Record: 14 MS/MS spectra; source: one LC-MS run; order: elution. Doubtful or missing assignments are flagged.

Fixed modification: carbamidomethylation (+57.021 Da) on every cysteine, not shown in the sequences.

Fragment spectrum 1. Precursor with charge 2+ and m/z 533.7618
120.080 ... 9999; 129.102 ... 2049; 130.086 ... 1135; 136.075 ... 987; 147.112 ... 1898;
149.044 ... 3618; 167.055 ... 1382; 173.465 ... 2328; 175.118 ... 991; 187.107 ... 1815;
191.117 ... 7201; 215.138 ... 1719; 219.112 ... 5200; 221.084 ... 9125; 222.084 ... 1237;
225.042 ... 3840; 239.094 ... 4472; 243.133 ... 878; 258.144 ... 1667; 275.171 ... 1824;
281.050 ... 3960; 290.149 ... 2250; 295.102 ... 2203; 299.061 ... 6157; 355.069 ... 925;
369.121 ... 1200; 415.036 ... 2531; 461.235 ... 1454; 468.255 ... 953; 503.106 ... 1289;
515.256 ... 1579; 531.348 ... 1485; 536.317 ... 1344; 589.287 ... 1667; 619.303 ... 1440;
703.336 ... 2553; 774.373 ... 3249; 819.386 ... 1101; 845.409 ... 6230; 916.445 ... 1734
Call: FAAANQADQK picked at isotope +3
ID confidence: good
Could also be: none
Calculated mass: 1062.5094 Da
Backbone bonds with an ion: 8 of 9
Measured neutral mass: 1065.509 Da (M+3 peak)
Peaks accounted for: 120.080 immonium F, 129.102 y1-H2O, 130.086 y1-NH3, 147.112 y1, 191.117 a2, 219.112 b2, 258.144 y2-NH3, 275.171 y2, 290.149 b3, 461.235 y4, 589.287 y5, 703.336 y6, 774.373 y7, 845.409 y8, 916.445 y9

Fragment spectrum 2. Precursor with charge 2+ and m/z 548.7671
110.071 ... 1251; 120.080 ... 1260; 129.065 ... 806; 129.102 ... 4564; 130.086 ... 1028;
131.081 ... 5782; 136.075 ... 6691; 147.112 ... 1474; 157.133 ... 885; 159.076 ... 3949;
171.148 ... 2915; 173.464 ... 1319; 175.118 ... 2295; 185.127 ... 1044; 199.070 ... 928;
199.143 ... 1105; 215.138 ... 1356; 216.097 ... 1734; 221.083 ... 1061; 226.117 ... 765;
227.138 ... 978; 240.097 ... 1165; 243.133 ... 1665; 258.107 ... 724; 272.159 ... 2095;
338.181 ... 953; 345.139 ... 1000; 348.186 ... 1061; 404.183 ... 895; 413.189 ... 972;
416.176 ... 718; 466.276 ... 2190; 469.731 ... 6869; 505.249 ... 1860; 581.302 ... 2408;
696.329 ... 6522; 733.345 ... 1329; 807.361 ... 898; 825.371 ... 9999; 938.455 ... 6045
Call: SALEN[Deamidated]DKYR
ID confidence: firm
Could also be: none
Calculated mass: 1095.5197 Da
Backbone bonds with an ion: 8 of 8
Measured neutral mass: 1095.520 Da
Peaks accounted for: 131.081 a2, 136.075 immonium Y, 157.133 int. AL-CO, 159.076 b2, 175.118 y1, 185.127 int. AL, 215.138 int. LE-CO, 243.133 int. LE, 272.159 b3, 338.181 y2, 404.183 y6-H2O^2, 413.189 y6^2, 466.276 y3, 469.731 y7^2, 505.249 y8^2, 581.302 y4, 696.329 y5, 807.361 y6-H2O, 825.371 y6, 938.455 y7

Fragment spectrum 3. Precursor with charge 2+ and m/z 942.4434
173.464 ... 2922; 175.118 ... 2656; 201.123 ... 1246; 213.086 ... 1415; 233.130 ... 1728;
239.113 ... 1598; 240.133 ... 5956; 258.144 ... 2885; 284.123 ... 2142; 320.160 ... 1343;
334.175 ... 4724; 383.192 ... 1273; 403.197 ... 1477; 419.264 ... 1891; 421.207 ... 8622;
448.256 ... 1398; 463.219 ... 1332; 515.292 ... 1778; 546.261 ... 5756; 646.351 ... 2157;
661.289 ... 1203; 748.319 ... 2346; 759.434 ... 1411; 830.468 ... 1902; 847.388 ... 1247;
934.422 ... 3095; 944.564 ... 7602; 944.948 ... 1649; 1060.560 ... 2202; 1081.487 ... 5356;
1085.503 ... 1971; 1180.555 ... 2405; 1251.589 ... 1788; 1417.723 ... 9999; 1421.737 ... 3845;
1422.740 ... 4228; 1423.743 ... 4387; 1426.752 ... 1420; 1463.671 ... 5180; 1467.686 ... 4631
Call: EKYPDAVFSVSN[Deamidated]GENAR
ID confidence: firm
Could also be: none
Calculated mass: 1882.8697 Da
Backbone bonds with an ion: 11 of 16
Measured neutral mass: 1882.872 Da
Peaks accounted for: 175.118 y1, 213.086 int. PD, 240.133 b2-H2O, 258.144 b2, 284.123 int. PDA, 334.175 int. VFS, 383.192 int. PDAV, 403.197 b3-H2O, 421.207 b3, 546.261 y5, 661.289 y6, 748.319 y7, 847.388 y8, 934.422 y9, 1081.487 y10, 1180.555 y11, 1251.589 y12, 1463.671 y14

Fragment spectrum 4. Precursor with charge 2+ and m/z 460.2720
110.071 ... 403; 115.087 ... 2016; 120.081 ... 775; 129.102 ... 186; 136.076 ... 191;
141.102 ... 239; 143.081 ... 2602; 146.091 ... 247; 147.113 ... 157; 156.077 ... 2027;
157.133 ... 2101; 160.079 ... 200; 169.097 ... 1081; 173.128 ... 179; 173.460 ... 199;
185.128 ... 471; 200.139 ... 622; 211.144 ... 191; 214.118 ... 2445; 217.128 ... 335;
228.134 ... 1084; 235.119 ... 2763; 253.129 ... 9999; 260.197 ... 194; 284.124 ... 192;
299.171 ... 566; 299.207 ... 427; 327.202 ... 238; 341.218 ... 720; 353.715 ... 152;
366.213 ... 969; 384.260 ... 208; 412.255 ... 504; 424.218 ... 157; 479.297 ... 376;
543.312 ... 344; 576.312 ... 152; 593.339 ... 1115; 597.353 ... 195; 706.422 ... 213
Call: AAAINIIPH
ID confidence: firm
Could also be: none
Calculated mass: 918.5287 Da
Backbone bonds with an ion: 7 of 8
Measured neutral mass: 918.529 Da
Peaks accounted for: 110.071 immonium H, 115.087 a2, 143.081 b2, 156.077 y1, 157.133 int. AI-CO, 185.128 int. AI, 200.139 int. IN-CO, 211.144 int. IP, 214.118 b3, 228.134 int. IN, 235.119 y2-H2O, 253.129 y2, 299.171 int. AIN, 299.207 a4, 327.202 b4, 341.218 int. INI, 353.715 y6^2, 366.213 y3, 412.255 int. AINI, 424.218 b5-NH3, 479.297 y4, 576.312 y5-NH3, 593.339 y5, 706.422 y6

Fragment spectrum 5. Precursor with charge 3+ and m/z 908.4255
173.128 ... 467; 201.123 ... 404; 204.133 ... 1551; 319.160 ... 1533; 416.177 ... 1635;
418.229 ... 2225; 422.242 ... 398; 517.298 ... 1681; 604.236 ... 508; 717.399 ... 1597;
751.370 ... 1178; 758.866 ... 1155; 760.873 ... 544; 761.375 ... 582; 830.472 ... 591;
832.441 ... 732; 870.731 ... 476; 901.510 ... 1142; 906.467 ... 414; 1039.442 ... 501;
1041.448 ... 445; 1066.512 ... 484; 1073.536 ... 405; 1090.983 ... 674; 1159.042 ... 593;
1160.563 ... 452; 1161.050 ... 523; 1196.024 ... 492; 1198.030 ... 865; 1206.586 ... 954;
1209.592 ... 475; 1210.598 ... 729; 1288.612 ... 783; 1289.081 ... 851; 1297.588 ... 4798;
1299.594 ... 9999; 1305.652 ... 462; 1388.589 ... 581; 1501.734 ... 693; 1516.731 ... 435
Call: YDSTHGTFNHEVSATDDSIVVDGKK picked at isotope +1
ID confidence: tentative
Could also be: none
Measured neutral mass: 2722.255 Da (M+1 peak)
Peaks accounted for: 604.236 b5, 1039.442 b19^2, 1196.024 b22^2, 1388.589 b12

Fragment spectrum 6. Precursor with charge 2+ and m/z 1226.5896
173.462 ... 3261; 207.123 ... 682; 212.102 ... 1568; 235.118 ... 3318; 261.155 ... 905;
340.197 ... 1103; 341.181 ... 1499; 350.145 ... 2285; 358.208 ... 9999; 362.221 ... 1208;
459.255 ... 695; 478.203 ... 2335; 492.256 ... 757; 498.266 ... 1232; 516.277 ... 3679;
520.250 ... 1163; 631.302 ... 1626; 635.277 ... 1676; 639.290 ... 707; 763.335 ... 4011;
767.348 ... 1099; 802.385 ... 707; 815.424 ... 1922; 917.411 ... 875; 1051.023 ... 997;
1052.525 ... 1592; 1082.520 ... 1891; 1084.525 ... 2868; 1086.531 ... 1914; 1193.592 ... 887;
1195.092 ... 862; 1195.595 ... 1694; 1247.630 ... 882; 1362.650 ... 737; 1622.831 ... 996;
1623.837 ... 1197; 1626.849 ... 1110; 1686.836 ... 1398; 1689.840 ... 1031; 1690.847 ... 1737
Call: GLDPHDQPNIDATM[Oxidation]IALDGTPNK picked at isotope +3
ID confidence: firm
Could also be: none
Calculated mass: 2448.1591 Da
Backbone bonds with an ion: 12 of 22
Measured neutral mass: 2451.165 Da (M+3 peak)
Peaks accounted for: 207.123 int. PH-CO, 212.102 int. PN, 235.118 int. PH, 261.155 y2, 340.197 y3-H2O, 341.181 y3-NH3, 350.145 int. DPH, 358.208 y3, 459.255 y4, 478.203 int. PHDQ, 492.256 a5, 498.266 y5-H2O, 516.277 y5, 520.250 b5, 631.302 y6, 635.277 b6, 763.335 b7, 815.424 y8, 1082.520 y20^2, 1247.630 y12, 1362.650 y13, 1622.831 y16-CH4SO, 1623.837 y16-CH4SO isotope, 1686.836 y16

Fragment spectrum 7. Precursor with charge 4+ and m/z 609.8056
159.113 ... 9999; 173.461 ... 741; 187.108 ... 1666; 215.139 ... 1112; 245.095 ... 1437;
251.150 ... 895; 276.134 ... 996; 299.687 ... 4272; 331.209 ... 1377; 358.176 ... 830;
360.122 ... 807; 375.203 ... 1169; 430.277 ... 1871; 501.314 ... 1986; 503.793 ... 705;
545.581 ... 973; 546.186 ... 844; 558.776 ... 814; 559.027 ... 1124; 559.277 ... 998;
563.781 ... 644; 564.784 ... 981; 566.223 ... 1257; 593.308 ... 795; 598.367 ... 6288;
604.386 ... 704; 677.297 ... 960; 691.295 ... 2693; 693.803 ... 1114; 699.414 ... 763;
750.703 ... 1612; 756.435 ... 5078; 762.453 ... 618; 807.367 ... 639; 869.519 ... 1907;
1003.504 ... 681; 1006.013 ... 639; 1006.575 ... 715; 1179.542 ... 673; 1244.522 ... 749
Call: SVPM[Oxidation]DGEYGLHDIHIGTPAVVGR
ID confidence: tentative
Could also be: SVPM[Oxidation]DGEYGLHDLHIGTPAVVGR [tentative]
Measured neutral mass: 2435.193 Da
Peaks accounted for, assuming the first: 159.113 a2, 187.108 b2, 245.095 int. PM[Oxidation], 251.150 int. LH, 299.687 y6^2, 331.209 y3, 360.122 int. PM[Oxidation]D, 430.277 y4, 501.314 y5, 503.793 y10^2, 546.186 int. PM[Oxidation]DGE, 598.367 y6, 699.414 y7, 750.703 y21^3, 756.435 y8, 869.519 y9, 1003.504 y19^2, 1006.575 y10

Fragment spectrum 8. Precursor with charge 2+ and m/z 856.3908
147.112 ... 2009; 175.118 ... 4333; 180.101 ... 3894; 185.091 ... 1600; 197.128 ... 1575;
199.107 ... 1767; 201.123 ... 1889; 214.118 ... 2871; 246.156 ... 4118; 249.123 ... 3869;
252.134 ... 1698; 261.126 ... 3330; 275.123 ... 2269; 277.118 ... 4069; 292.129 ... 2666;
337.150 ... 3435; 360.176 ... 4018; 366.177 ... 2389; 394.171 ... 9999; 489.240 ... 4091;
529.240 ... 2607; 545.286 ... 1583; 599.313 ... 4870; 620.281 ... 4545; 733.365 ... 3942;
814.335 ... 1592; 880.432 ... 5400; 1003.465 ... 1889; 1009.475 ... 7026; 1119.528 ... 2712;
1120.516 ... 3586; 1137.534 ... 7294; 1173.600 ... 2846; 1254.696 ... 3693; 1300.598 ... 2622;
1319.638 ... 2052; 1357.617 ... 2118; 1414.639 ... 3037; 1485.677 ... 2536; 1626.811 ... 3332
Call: no reliable match
Measured neutral mass: 1710.767 Da

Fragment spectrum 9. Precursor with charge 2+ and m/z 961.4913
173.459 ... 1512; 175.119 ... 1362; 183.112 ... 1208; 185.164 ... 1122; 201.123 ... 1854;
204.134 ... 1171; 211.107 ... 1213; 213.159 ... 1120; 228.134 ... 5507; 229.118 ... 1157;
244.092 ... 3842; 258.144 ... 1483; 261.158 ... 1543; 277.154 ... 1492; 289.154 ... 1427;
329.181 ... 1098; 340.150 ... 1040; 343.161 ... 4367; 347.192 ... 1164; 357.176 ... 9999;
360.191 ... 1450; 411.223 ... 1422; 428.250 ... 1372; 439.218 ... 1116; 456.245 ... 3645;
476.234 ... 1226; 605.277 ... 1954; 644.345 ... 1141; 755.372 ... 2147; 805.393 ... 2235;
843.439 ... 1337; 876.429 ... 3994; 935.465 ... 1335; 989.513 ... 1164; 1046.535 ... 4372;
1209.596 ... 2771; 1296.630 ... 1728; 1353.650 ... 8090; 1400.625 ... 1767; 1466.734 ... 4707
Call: INAVLN[Deamidated]SYGIASLEEAEK
ID confidence: good
Could also be: none
Calculated mass: 1920.9680 Da
Backbone bonds with an ion: 8 of 17
Measured neutral mass: 1920.968 Da
Peaks accounted for: 211.107 b2-NH3, 228.134 b2, 258.144 y2-H2O, 329.181 y3-H2O, 347.192 y3, 476.234 y4, 605.277 y5, 805.393 y7, 989.513 y9, 1209.596 y11, 1296.630 y12

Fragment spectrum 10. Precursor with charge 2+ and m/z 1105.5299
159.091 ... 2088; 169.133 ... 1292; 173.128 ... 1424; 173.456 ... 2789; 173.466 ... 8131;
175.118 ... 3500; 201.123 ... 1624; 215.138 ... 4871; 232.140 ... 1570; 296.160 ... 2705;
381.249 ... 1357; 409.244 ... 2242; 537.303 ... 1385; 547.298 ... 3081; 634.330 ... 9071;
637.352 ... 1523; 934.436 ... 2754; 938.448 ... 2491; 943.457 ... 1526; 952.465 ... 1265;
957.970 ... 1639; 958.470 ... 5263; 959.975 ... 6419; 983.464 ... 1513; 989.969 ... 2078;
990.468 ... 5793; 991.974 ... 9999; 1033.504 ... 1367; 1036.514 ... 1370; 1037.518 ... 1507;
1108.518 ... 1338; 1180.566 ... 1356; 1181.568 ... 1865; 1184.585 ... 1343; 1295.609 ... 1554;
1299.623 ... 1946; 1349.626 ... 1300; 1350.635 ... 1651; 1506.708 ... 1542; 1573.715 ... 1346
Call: IDPPTLQM[Oxidation]DFVANDSPFAGR picked at isotope +3
ID confidence: firm
Could also be: none
Calculated mass: 2206.0365 Da
Backbone bonds with an ion: 10 of 19
Measured neutral mass: 2209.045 Da (M+3 peak)
Peaks accounted for: 175.118 y1, 201.123 a2, 232.140 y2, 296.160 int. PPT, 409.244 int. PPTL, 537.303 int. PPTLQ, 547.298 y5, 634.330 y6, 637.352 b6, 934.436 y9, 957.970 y18-CH4SO^2, 958.470 y18-CH4SO^2 isotope, 989.969 y18^2, 990.468 y18^2 isotope, 1033.504 y10, 1180.566 y11, 1181.568 y11 isotope, 1295.609 y12, 1573.715 b14

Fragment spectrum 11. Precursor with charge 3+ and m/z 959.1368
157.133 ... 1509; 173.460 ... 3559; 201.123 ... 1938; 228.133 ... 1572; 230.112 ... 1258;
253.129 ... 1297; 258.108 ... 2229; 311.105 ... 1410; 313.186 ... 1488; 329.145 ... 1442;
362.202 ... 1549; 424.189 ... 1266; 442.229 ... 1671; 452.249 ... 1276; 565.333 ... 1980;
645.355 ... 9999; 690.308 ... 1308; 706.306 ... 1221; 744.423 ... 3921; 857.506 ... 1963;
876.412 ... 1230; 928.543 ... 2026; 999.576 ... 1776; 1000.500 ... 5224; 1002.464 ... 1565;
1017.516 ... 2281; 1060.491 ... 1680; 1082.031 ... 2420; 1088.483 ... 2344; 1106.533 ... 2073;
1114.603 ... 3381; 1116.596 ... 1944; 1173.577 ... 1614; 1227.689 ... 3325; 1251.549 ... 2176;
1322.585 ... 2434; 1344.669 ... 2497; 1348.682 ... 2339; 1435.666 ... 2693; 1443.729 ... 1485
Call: unknown
Measured neutral mass: 2874.389 Da

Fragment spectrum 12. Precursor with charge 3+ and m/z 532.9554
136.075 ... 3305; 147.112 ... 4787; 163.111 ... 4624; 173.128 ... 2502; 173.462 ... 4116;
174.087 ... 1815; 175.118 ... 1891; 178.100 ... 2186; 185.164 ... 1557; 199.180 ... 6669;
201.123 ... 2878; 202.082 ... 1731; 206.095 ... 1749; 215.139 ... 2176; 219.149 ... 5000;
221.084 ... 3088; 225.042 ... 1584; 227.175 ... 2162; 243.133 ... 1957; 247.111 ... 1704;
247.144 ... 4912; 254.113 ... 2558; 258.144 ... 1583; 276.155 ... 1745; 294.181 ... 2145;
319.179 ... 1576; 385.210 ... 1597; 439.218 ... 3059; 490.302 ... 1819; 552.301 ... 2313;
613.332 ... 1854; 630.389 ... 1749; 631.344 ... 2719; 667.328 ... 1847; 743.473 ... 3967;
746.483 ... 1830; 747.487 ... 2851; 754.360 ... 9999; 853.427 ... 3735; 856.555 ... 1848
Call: unassigned
Measured neutral mass: 1595.844 Da

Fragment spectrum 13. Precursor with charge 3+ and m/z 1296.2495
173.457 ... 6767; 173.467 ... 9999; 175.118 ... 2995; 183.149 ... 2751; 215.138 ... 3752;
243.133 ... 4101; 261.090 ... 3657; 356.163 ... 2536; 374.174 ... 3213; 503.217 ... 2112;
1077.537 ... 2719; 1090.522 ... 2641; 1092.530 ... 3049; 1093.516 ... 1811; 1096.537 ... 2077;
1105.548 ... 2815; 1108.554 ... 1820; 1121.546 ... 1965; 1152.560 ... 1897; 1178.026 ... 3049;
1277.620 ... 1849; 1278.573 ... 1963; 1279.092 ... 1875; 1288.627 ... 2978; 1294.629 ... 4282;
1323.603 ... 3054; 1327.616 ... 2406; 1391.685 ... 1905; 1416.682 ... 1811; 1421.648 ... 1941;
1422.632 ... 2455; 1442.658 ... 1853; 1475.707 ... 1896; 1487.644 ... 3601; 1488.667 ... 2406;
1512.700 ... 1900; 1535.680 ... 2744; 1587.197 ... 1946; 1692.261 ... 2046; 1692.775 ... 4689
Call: ELMEPISIMDGDSLPVSAFM[Oxidation]GNPDGQFEHGASAYEK picked at isotope +1
ID confidence: tentative
Could also be: none
Measured neutral mass: 3885.727 Da (M+1 peak)
Peaks accounted for: 215.138 a2, 243.133 b2, 356.163 b3-H2O, 374.174 b3, 503.217 b4, 1178.026 y22^2, 1323.603 y12, 1535.680 y14, 1587.197 y30^2, 1692.261 y32^2, 1692.775 y32^2 isotope

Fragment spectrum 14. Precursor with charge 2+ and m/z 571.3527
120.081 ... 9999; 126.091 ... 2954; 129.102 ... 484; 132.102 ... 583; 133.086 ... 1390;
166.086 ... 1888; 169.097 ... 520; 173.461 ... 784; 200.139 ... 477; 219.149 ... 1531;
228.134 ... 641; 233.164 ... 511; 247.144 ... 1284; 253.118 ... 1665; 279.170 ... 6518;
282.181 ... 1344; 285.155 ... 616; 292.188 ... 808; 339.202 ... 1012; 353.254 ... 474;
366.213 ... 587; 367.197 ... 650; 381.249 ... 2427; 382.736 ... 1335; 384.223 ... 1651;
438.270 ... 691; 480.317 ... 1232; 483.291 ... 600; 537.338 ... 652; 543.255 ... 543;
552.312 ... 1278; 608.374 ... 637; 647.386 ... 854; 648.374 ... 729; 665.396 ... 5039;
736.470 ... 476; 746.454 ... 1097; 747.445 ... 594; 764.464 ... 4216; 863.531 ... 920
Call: QVGVPAIVVFL
ID confidence: firm
Could also be: none
Calculated mass: 1140.6907 Da
Backbone bonds with an ion: 8 of 10
Measured neutral mass: 1140.691 Da
Peaks accounted for: 120.081 immonium F, 132.102 y1, 169.097 int. PA, 200.139 a2, 219.149 int. VF-CO, 228.134 b2, 247.144 int. VF, 279.170 y2, 282.181 int. PAI, 285.155 b3, 366.213 b4-H2O, 367.197 b4-NH3, 381.249 int. VPAI, 384.223 b4, 480.317 int. PAIVV, 552.312 b6, 647.386 b7-H2O, 648.374 b7-NH3, 665.396 b7, 736.470 a8, 746.454 b8-H2O, 747.445 b8-NH3, 764.464 b8, 863.531 b9

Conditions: Digestion protease: trypsin. The peptide ions were fragmented by HCD; the mass spectrometer was Orbitrap Fusion.